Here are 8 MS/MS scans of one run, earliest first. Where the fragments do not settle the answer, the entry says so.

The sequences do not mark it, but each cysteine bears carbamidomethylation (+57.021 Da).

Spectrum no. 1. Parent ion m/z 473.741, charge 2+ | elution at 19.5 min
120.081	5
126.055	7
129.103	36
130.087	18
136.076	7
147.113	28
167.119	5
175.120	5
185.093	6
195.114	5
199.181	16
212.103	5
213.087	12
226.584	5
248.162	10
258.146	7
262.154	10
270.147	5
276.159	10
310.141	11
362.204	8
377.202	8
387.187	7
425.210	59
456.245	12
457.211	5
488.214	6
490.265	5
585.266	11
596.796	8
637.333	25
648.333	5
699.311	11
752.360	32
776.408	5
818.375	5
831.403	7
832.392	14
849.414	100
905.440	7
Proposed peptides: {"PPDFQNTK": "99%"}
Formula: C42H63N11O14
Calculated mass: 945.4556 Da
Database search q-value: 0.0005
Peaks accounted for: Imm-F at 120.081 | y(1)-18 at 129.103 | y(1)-17 at 130.087 | y(1) at 147.113 | a(2) at 167.119 | int. PD-28 at 185.093 | b(2) at 195.114 | int. PD at 213.087 | y(2) at 248.162 | b(3) at 310.141 | y(3) at 362.204 | y(7)(2+) at 425.210 | b(4) at 457.211 | int. PDFQ at 488.214 | y(4) at 490.265 | b(5) at 585.266 | y(5) at 637.333 | b(6) at 699.311 | y(6) at 752.360 | y(7)-18 at 831.403 | y(7)-17 at 832.392 | y(7) at 849.414

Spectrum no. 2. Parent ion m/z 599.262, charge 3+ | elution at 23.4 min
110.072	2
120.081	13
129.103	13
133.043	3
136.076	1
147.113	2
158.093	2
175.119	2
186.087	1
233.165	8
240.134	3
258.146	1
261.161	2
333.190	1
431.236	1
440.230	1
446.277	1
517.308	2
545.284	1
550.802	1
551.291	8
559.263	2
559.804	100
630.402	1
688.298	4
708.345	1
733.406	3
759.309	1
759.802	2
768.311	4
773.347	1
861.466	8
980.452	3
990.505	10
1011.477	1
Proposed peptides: no confident match

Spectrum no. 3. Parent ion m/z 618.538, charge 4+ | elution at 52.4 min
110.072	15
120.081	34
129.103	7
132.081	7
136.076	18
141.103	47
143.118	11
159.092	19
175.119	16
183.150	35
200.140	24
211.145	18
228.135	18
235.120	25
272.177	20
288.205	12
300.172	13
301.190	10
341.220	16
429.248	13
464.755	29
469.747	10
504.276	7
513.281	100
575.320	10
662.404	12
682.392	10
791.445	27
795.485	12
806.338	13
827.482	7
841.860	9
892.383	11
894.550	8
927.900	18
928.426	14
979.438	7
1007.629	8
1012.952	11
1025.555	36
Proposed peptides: {"IWFGIATAHD(-18.01)FESHDDITEER": "10%", "IWFGIATAHDFESHD(-18.01)DITEER": "10%", "IWFGIATAHDFESHDD(-18.01)ITEER": "10%", "something unlisted": "70%"}
The site of the modification is ambiguous.
Peaks accounted for (top candidate): Imm-H at 110.072 | Imm-F at 120.081 | Imm-W at 159.092 | y(1) at 175.119 | a(2) at 272.177 | b(2) at 300.172 | y(13)(2+) at 806.338 | y(14)(2+) at 841.860 | y(15)(2+) at 892.383 | y(16)(2+) at 927.900 | y(18)(2+) at 1012.952

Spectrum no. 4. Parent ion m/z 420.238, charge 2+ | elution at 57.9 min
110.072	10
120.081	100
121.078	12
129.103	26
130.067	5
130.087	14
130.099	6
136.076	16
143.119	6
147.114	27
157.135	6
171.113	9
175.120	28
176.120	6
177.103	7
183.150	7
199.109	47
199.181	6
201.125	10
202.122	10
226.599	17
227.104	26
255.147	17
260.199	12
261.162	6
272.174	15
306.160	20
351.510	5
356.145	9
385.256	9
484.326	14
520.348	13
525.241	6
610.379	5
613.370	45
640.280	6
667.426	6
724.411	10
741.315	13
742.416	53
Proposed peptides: {"PEEVLPR": "99%"}
Formula: C37H62N10O12
Calculated mass: 838.4549 Da
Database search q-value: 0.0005
Peaks accounted for: y(1) at 175.120 | a(2) at 199.109 | b(2) at 227.104 | y(2)-17 at 255.147 | y(2) at 272.174 | b(3) at 356.145 | y(3) at 385.256 | y(4) at 484.326 | y(5) at 613.370 | y(6)-18 at 724.411 | y(6) at 742.416

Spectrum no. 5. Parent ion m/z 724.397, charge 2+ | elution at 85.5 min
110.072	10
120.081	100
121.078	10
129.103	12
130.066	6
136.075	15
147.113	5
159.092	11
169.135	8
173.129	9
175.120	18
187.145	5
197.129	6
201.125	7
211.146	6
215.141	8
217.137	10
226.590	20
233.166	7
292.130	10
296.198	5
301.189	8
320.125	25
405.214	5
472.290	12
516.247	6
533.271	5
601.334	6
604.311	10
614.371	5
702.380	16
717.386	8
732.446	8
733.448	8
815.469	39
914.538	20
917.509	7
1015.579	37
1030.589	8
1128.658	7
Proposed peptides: {"N(+0.98)GFLTVLTEPLSR": "95%"}
Formula: C65H106N16O21
Calculated mass: 1446.7718 Da
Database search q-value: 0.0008
Peaks accounted for: Imm-F at 120.081 | int. TV-28 at 173.129 | y(1) at 175.120 | int. LT-28 at 187.145 | int. LT-18 at 197.129 | int. TV at 201.125 | int. PL at 211.146 | int. LT at 215.141 | a(3) at 292.130 | b(3) at 320.125 | y(4) at 472.290 | b(5)-18 at 516.247 | y(5) at 601.334 | y(6) at 702.380 | y(7) at 815.469 | y(8) at 914.538 | y(9) at 1015.579 | y(10) at 1128.658

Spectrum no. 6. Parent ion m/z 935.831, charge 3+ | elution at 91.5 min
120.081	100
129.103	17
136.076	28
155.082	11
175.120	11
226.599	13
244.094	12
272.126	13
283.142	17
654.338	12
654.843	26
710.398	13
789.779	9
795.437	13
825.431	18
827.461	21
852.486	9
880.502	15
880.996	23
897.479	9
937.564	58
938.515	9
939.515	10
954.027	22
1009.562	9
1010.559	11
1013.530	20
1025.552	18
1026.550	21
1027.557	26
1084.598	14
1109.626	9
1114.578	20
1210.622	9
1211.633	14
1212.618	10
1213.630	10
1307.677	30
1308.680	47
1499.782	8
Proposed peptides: {"IKD(-18.01)EDIVTLVDQFPGQSIDFFGALR": "15%", "IKDED(-18.01)IVTLVDQFPGQSIDFFGALR": "15%", "IKDEDIVTLVD(-18.01)QFPGQSIDFFGALR": "10%", "something unlisted": "60%"}
The site of the modification is ambiguous.
Peaks accounted for (top candidate): Imm-F at 120.081 | y(1) at 175.120 | int. PGQ at 283.142 | y(12)(2+) at 654.338 | y(6) at 710.398 | b(7) at 795.437 | y(7) at 825.431 | y(8) at 938.515 | y(8) 13C at 939.515 | b(9) at 1009.562 | b(9) 13C at 1010.559 | y(9) at 1025.552 | y(9) 13C at 1026.550 | y(9) 13C2 at 1027.557 | y(11) at 1210.622 | y(11) 13C at 1211.633 | y(12) at 1307.677 | y(12) 13C at 1308.680

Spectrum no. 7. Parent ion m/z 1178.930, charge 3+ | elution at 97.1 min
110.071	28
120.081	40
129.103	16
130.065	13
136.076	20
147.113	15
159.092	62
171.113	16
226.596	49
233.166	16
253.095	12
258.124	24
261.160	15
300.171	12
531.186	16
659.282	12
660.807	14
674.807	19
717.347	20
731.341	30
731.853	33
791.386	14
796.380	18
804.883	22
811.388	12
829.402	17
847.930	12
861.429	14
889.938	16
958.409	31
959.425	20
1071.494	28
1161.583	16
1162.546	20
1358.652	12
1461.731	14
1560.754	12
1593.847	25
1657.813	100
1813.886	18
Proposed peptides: {"HDDYKFN(+0.98)GLAWLFLGVPTTSSLLYQEEFDK": "90%"}
Formula: C166H236N36O50
Calculated mass: 3533.7031 Da
Peaks accounted for: Imm-H at 110.071 | Imm-F at 120.081 | y(1)-18 at 129.103 | Imm-Y at 136.076 | y(1) at 147.113 | Imm-W at 159.092 | int. GL at 171.113 | int. LF-28 at 233.166 | b(2) at 253.095 | int. AW at 258.124 | int. LF at 261.160 | int. WL at 300.171 | b(4) at 531.186 | b(5) at 659.282 | b(11)(2+) at 674.807 | b(12)(2+) at 731.341 | b(13)-17(2+) at 796.380 | b(13)(2+) at 804.883 | y(14)(2+) at 829.402 | b(14)(2+) at 861.429 | b(15)(2+) at 889.938 | y(7) at 958.409 | y(8) at 1071.494 | y(11) at 1358.652 | y(13) at 1560.754 | y(14) at 1657.813 | y(16) at 1813.886

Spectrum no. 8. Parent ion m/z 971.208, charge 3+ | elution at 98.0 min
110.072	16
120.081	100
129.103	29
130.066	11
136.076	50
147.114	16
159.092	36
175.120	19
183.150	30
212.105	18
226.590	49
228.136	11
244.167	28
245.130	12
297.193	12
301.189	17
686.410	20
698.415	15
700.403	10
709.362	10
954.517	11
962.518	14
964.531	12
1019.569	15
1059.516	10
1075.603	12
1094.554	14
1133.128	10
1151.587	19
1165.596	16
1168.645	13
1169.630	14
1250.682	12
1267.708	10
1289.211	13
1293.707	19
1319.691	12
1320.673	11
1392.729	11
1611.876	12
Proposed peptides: {"GGPISYADIIQLAGQSAVKFTYLASAIR picked at isotope +1": "85%", "something unlisted": "15%"}
Formula: C133H212N34O39
Calculated mass: 2909.5651 Da
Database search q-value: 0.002
Peaks accounted for: Imm-F at 120.081 | Imm-Y at 136.076 | y(1) at 175.120 | b(3) at 212.105 | y(18)(2+) at 962.518 | y(20)(2+) at 1075.603 | y(21)(2+) at 1133.128 | y(22)(2+) at 1168.645 | y(24)(2+) at 1293.707 | y(15) at 1611.876

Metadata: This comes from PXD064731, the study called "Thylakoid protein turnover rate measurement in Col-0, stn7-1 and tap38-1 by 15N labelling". The biological source of the sample is Arabidopsis thaliana. The study asks how state transitions affect thylakoid protein turnover in Arabidopsis. In vivo 15N labelling was used to measure turnover rates in wild type Col-0 and in stn7-1 and tap38-1 knockout mutants, which are locked in State I and State II respectively. Only two wild-type runs, at labelling time points T0 and T1, are present here. Thylakoid proteins reduced (TCEP), alkylated (iodoacetamide), trypsin in-solution digest, C18 desalting; nano-LC (Ultimate 3000, PepMap C18) on Orbitrap Exploris 240 with a long acetonitrile gradient; 15N metabolic labelling for turnover. The sample: strain: Col-0; genotype: wild type; treatment: 15N metabolic labelling. The digesting enzyme was trypsin. Fragmentation: HCD; instrument: Orbitrap Exploris 240.